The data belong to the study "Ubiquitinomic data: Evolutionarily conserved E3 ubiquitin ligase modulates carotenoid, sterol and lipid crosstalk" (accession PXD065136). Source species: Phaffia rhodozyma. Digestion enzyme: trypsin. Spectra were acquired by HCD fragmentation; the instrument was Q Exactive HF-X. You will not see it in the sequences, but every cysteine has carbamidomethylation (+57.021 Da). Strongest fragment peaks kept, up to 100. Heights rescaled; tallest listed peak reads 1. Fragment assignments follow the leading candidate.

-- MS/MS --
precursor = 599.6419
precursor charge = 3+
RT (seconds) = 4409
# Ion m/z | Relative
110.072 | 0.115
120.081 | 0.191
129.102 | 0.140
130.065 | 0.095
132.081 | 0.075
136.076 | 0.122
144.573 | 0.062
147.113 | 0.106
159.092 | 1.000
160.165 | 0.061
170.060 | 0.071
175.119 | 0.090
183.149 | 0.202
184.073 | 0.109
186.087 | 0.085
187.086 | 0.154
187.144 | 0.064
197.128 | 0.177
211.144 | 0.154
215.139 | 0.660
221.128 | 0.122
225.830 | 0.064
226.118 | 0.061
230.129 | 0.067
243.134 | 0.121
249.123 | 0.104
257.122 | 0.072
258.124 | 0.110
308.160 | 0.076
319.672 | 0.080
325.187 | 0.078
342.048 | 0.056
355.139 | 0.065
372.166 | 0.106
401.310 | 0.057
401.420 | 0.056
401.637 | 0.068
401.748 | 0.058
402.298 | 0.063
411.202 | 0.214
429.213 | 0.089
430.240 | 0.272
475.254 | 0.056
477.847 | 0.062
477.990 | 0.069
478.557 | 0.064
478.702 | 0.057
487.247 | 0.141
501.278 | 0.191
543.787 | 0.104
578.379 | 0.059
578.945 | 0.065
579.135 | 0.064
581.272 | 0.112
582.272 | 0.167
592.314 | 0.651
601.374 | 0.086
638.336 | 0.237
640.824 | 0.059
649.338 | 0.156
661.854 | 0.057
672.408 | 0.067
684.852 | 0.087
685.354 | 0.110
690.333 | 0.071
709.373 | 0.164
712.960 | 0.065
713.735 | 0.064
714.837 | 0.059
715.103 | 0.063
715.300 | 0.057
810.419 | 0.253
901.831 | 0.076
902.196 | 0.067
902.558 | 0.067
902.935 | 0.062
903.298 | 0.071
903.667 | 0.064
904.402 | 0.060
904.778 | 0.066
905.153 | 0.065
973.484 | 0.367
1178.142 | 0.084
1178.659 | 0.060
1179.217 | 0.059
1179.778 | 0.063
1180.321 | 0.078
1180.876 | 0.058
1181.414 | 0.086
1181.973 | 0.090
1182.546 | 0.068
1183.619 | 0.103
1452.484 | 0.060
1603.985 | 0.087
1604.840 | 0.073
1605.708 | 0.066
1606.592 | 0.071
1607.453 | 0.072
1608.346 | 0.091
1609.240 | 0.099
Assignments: imm H = 110.072 | imm Y = 136.076 | imm W = 159.092 | y1 = 175.119 | internal PI-CO = 183.149 | internal AN = 186.087 | internal PI = 211.144 | a2 = 215.139 | internal APG = 226.118 | internal WA-CO = 230.129 | b2 = 243.134 | internal WA = 258.124 | y6^2 = 319.672 | internal NPI = 325.187 | internal WAN = 372.166 | b3-H2O = 411.202 | b3 = 429.213 | y4 = 430.240 | internal PIYT = 475.254 | y9^2 = 487.247 | y5 = 501.278 | y10^2 = 543.787 | y11^2 = 592.314 | y6 = 638.336 | y12-NH3^2 = 640.824 | y12^2 = 649.338 | y13^2 = 684.852 | y13^2 13C = 685.354 | y7 = 709.373 | y8 = 810.419 | y9 = 973.484 | y11 = 1183.619
Match: EIWANPIYTAHAPGTR
Conf.: 99%
Mods: none
Molecular formula: C82H121N23O23
Monoisotopic mass: 1795.9006 Da
Error: +1.8 ppm
Bond coverage: 12 of 15
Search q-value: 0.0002
Protein match: Squalene synthase (A0A0F7SE98)
Measured neutral mass: 1795.904 Da
Order taken from the database: E1-I2, P13-T15